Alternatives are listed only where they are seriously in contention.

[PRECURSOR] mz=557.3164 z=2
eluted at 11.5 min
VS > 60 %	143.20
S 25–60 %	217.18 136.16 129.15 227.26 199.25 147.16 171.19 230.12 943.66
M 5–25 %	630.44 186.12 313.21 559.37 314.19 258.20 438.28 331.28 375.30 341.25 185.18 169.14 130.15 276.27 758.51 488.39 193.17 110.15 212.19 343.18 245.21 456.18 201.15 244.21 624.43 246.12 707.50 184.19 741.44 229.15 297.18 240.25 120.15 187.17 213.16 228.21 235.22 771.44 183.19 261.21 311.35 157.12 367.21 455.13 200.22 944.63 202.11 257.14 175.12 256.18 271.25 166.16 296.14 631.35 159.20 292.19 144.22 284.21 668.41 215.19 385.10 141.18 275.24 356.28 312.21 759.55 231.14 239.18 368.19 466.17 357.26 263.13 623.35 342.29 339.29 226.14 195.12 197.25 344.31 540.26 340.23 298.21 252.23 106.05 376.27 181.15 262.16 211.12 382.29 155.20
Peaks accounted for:
* 147.16 = y1 +K
* 276.27 = y2 +E
* 375.30 = y3 +V
* 488.39 = y4 +L
* 559.37 = y5 +A
* 630.44 = y6 +A
* 758.51 = y7 +Q
* 943.66 = y9 +GQ
* 171.19 = b2 +AV
* 228.21 = b3 +G
* 356.28 = b4 +Q
* 129.15 = y1-H2O
* 258.20 = y2-H2O
* 741.44 = y7-NH3
* 211.12 = b3-NH3
* 339.29 = b4-NH3
* 143.20 = a2
* 376.27 = y3 iso1
* 631.35 = y6 iso1
* 759.55 = y7 iso1
* 944.63 = y9 iso1
Interpretation: AVGQQAALVEK
Probability: 0.99
Modifications: none
Elemental formula: C48H84N14O16
Monoisotopic mass: 1112.6190 Da
Mass error: -0.7 ppm
Matched intensity: 31%
Cleavages seen: 9 of 10
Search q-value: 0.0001
Taxon: Apis mellifera
Stretches of unproven order: A1-V2

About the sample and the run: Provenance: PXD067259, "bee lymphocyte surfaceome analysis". Sample organism: Apis mellifera. Hemolymph hemocytes pelleted, washed with EDTA-DPBS or EDTA-ABC, cell-surface shaving with trypsin 1 h at 37°C, supernatant further digested 16 h, Omix tip cleanup; nano LC (uPAC column) on Orbitrap Exploris 240, 60 min DDA shotgun. The protease used was trypsin. Instrument: Orbitrap Exploris 240 (fragmentation by HCD). Fragment m/z values are accurate only to about 0.5.